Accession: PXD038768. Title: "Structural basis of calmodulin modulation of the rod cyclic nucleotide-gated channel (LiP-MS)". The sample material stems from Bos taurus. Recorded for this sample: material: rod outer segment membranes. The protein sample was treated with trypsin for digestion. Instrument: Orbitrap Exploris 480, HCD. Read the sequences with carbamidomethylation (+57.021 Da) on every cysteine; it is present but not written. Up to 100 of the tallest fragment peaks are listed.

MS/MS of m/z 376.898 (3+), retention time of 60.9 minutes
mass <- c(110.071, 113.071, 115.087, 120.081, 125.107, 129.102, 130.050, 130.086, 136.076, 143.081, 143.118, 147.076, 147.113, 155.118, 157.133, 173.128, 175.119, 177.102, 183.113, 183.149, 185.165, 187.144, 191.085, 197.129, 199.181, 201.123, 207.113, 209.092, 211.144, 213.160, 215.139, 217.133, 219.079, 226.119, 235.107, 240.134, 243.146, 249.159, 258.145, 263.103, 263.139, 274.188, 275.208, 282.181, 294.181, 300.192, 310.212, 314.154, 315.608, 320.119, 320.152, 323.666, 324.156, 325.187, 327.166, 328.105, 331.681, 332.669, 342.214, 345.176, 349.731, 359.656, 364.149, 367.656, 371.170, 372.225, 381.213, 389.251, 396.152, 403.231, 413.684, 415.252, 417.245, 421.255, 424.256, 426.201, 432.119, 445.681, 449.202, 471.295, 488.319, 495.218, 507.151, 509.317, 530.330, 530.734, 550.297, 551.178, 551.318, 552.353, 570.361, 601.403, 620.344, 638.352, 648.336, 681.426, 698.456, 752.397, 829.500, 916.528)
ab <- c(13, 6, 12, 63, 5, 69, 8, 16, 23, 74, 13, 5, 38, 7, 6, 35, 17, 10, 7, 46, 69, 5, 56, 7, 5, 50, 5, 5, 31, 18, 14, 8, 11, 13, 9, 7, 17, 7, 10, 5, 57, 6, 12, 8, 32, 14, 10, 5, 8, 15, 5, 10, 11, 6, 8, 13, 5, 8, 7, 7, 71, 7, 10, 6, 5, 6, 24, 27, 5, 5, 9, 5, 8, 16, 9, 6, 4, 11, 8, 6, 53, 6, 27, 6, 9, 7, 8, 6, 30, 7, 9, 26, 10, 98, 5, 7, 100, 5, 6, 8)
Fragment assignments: y(6)+ = 698.46 | y(6)++ = 349.73 | y(1)-H2O+ = 129.10 | a(2)+ = 185.17 | y(4)+ = 488.32 | y(1)+ = 147.11 | y(3)+ = 389.25 | y(5)+ = 601.40 | b(2)+ = 213.16 | y(1)-NH3+ = 130.09 | b(3)+ = 300.19 | y(2)+ = 275.21 | internal PIV = 310.21 | internal PIVN = 424.26 | b(3)-H2O+ = 282.18 | y(8)+ = 916.53 | internal PIVNK = 552.35 | internal VNK = 342.21 | y(6)-NH3+ = 681.43 | y(7)+ = 829.50 | y(4)-NH3+ = 471.30 | y(3)-NH3+ = 372.23 | y(7)++ = 415.25
Proposed peptides:
1. VLSMPIVNKK	99%
Calculated mass: 1127.6737 Da
Matched intensity: 34%
Cleavages seen: 8 of 9
Termini: one end was not made by the enzyme